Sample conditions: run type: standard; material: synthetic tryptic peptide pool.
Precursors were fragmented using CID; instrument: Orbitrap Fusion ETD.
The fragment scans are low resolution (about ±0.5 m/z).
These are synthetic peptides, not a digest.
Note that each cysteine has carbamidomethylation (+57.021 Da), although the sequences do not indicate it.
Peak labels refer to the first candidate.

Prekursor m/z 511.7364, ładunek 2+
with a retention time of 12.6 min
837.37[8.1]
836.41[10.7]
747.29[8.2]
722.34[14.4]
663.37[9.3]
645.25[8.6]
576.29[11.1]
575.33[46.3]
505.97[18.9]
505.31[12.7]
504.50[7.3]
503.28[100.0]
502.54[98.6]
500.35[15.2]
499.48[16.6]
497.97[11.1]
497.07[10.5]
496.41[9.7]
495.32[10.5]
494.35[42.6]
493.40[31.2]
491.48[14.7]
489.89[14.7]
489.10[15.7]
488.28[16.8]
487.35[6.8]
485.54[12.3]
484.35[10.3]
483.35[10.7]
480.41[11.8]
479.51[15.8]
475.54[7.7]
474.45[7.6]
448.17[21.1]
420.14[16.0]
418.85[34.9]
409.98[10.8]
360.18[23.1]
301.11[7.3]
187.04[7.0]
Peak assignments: 360.18 y3 | 488.28 y4 | 575.33 y5 | 722.34 y6 | 836.41 y7 | 418.85 y7^2 | 483.35 y8^2 | 187.04 b2 | 301.11 b3 | 448.17 b4 | 663.37 b6 | 474.45 y8-H2O^2 | 645.25 b6-H2O | 420.14 a4 | 502.54 prec-H2O^2 | 576.29 y5 13C
Call: GENFSQGQR - very strong
Modifications: none; Theoretical neutral mass: 1021.4577 Da; Error: +0.5 ppm; Matched intensity: 45%; Neutral mass: 1021.458 Da; Peptide ends: one end was not made by the enzyme